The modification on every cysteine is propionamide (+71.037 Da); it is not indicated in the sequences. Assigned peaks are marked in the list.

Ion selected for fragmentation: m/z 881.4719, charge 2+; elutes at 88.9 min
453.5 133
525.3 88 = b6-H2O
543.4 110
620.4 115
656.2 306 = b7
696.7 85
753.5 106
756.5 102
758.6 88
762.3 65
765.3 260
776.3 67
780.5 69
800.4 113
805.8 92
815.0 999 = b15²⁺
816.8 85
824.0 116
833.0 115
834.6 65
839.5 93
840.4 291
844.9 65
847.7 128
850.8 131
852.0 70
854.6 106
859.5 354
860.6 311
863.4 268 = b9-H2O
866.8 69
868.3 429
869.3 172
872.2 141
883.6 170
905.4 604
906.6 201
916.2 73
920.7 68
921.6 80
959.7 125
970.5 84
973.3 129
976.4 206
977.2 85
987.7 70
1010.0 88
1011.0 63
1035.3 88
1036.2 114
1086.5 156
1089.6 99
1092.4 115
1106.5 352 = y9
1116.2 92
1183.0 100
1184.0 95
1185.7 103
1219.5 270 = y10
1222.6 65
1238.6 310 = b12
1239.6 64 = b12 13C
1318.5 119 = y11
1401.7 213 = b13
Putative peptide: SSGVIVLPKEEVYQVD
Confidence in the match: near certain, 99%
Modifications: none | Elemental formula: C79H128N18O27 | Precursor error: +5.5 ppm | Share of listed intensity explained: 29% | Backbone bonds with an ion: 6 of 15 | Protein: Amino acid-binding protein (CPZ25_004275, A0A4P9C5E1) | Protein's organism: Eubacterium maltosivorans | Observed mass: 1760.929 Da | Residues the ladder does not order: S1-I5, P8-V12, Q14-V15

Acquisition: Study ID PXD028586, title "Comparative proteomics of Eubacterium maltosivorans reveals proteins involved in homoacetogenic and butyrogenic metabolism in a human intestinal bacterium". organism=Eubacterium maltosivorans. The enzyme used for digestion was trypsin. How were the spectra acquired? On LTQ Orbitrap, using CID. MS2 resolution: low (0.5 m/z tolerance).